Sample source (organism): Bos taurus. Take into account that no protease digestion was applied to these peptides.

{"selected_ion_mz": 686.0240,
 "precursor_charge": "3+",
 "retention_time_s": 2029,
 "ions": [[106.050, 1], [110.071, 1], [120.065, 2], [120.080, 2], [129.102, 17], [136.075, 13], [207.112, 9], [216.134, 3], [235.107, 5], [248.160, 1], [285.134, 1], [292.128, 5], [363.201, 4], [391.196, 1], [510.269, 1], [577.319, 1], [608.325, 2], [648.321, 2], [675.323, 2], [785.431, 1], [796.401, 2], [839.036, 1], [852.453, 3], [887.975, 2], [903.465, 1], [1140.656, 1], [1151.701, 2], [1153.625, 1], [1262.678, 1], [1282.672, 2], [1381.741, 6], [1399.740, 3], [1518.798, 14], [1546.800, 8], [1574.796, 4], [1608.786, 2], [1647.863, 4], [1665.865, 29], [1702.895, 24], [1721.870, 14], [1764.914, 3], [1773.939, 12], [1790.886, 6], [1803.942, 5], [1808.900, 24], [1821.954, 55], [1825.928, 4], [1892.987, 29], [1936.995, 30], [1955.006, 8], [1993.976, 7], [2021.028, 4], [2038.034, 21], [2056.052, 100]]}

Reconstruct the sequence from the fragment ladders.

Precursor: m/z 686.0240; charge: 3+; neutral mass: 2055.050 Da.

y ions read from the C-terminal end; the starting point is water plus a proton (19.018):
y1 120.065: +101.047 = T
y2 248.160: +128.095 = K
y? 1153.625: +905.465 = a gap (residues unknown)
y? 1282.672: +129.047 = E
y? 1381.741: +99.069 = V
y? 1518.798: +137.057 = H
y? 1665.865: +147.067 = F
y? 1821.954: +156.089 = a gap consistent with R, or G + V
y? 1892.987: +71.033 = A
From the last y ion up to MH+: 163.07 = Y

b series read N-terminus first; origin at a proton (1.007):
b2 235.107: +234.100 = a gap consistent with A + Y, or F + S, or H + P
b3 292.128: +57.021 = G
b4 391.196: +99.068 = V
b6 675.323: +284.127 = a gap consistent with F + H
b? 1608.786: +933.463 = a gap (residues unknown)
b? 1721.870: +113.084 = L/I
b? 1808.900: +87.030 = S
b? 1936.995: +128.095 = K
Subtracting water and the last b ion from MH+: 101.05 = T

The complement of y 1153.625 lies 705.35 from b 1608.786: a gap (residues unknown)

Partial sequence: YAGVFHVE[gap 705.35]LSKT. Each L may be isoleucine.

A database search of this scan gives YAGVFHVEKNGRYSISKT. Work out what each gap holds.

705.35: KNGRYS, 705.356 by calculation
Calculated mass 2055.054 Da; observed 2055.050 Da.

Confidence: 0.99
Assigned peaks: 110.071 = H immonium, 120.065 = y1, 120.080 = F immonium, 136.075 = Y immonium, 207.112 = a2, 216.134 = int SK, 235.107 = b2, 248.160 = y2, 285.134 = int FH, 292.128 = b3, 363.201 = a4, 391.196 = b4, 577.319 = y10^2+, 675.323 = b6, 1153.625 = y10, 1282.672 = y11, 1381.741 = y12, 1518.798 = y13, 1608.786 = b14, 1647.863 = y14-H2O, 1665.865 = y14, 1721.870 = b15, 1790.886 = b16-H2O, 1803.942 = y16-H2O, 1808.900 = b16, 1821.954 = y16, 1892.987 = y17, 1936.995 = b17, 2056.052 = precursor